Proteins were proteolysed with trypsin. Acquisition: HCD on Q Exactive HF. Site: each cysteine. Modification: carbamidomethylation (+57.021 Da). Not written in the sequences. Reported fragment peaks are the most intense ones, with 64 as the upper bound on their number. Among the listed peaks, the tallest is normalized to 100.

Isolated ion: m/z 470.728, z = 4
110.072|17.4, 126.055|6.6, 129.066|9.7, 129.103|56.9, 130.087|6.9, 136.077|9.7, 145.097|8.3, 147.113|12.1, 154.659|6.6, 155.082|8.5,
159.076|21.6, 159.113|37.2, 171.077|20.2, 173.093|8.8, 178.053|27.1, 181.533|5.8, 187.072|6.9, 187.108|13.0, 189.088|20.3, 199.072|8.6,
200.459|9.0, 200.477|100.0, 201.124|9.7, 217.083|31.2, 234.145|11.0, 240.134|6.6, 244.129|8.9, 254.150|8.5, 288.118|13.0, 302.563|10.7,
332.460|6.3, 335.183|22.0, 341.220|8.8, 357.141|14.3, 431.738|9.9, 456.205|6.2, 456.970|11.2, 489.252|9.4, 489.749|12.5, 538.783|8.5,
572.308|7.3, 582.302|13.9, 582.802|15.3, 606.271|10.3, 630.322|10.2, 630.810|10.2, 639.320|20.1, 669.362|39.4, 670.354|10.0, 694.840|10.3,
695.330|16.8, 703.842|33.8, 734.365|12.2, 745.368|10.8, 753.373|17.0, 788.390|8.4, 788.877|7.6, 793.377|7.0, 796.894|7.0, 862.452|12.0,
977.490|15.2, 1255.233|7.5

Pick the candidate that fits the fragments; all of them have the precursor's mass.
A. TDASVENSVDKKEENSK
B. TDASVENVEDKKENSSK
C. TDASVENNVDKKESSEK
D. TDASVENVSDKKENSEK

A. Counting the matched b and y ions gives 16 for A, 9 for B, 8 for C and 14 for D.

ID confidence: confident, 99%
Peaks accounted for: 129.103 is y1-H2O; 703.842 is y12++; 217.083 is b2; 189.088 is a2; 639.320 is y11++; 753.373 is y13++; 695.330 is y12-NH3++; 582.802 is y10++ M+1; 977.490 is y8; 357.141 is b4-H2O; 582.302 is y10++; 288.118 is b3; 734.365 is y6; 147.113 is y1; 862.452 is y7; 234.145 is y2; 606.271 is y5; 694.840 is y12-H2O++; 630.322 is y11-H2O++; 630.810 is y11-NH3++; 431.738 is y7++; 489.252 is y8++; 199.072 is b2-H2O; 538.783 is y9++; 788.390 is y14-NH3++; 796.894 is y14++; 130.087 is y1-NH3; 456.205 is b5-H2O